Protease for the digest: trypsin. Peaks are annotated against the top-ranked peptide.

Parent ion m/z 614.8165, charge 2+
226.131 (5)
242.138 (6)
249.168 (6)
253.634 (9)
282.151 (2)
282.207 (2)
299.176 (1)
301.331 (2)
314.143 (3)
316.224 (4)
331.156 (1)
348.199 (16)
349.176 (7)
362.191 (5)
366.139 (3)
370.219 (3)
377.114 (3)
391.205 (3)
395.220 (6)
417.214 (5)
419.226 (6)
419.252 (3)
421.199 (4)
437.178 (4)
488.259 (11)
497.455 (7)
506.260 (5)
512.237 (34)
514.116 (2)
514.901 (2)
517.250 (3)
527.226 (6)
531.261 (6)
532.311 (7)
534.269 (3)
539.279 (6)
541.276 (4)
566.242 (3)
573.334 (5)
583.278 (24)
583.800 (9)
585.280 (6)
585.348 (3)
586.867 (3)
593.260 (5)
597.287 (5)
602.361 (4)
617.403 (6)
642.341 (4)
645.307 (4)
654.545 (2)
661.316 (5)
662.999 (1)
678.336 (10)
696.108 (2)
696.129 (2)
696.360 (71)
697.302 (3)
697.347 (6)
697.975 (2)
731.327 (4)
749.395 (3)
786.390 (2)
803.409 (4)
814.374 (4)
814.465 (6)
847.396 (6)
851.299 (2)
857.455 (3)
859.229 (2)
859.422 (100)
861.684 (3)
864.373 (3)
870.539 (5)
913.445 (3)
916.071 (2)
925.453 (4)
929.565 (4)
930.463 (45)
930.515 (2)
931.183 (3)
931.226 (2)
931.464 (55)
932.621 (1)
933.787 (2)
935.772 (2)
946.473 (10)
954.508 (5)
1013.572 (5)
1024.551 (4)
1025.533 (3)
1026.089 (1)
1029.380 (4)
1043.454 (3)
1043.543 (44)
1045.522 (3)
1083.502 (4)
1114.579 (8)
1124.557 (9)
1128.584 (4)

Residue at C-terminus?
Lysine, symbol K.

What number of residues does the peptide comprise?
Length: 11 residues.

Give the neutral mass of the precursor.
Multiplying (m/z − 1.00728) by 2 gives a neutral mass of 1227.618 Da.

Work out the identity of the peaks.
| m/z | ion |
|---|---|
| 299.176 | b3 |
| 331.156 | y3-H2O |
| 349.176 | y3 |
| 512.237 | y4 |
| 566.242 | y5-NH3 |
| 583.278 | y5 |
| 678.336 | y6-H2O |
| 696.360 | y6 |
| 859.422 | y7 |
| 913.445 | y8-NH3 |
| 930.463 | y8 |
| 1025.533 | y9-H2O |
| 1043.543 | y9 |
| 1114.579 | y10 |

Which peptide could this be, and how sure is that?
NALAYLAYSDK (very high, 99%)

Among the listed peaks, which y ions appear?
y3, y4, y5, y6, y7, y8, y9 and y10.

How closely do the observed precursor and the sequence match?
+4.0 ppm, based on a calculated m/z of 614.8141.

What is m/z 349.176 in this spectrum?
At m/z 349.176: y3, corresponding to the last 3 residues (SDK), charge 1+.